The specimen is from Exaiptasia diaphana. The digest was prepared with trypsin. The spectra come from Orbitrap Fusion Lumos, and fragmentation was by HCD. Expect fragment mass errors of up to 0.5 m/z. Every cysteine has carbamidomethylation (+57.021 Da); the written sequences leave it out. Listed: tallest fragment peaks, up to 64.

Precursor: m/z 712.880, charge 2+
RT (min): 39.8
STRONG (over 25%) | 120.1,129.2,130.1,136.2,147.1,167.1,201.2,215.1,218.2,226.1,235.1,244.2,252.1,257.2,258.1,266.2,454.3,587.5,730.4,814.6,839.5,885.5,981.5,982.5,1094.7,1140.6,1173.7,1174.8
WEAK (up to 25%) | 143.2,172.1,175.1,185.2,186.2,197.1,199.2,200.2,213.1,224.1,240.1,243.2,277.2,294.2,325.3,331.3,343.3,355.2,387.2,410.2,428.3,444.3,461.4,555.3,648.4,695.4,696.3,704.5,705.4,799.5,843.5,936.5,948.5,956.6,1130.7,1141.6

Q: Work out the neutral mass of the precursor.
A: The expression (m/z − 1.00728) × 2 evaluates to 1423.745 Da.

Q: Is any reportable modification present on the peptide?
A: No modification to report.

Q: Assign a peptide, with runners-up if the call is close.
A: NHPQEVFEIIAK
ID confidence: high, 99%

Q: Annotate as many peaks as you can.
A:
y1: 147.1
y2: 218.2
y3: 331.3
y4: 444.3
y7++: 410.2
y8: 948.5
y10: 1173.7
y10++: 587.5
b2: 252.1
b6: 705.4
b8: 981.5
b9: 1094.7
y1-H2O: 129.2
y2-H2O: 200.2
y2-NH3: 201.2
y5-H2O: 555.3
b2-NH3: 235.1
a2: 224.1
imm(F): 120.1
b8 isotope: 982.5
y10 isotope: 1174.8

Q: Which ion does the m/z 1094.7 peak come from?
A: m/z 1094.7 = b9; the first 9 residues (NHPQEVFEI), charge 1+.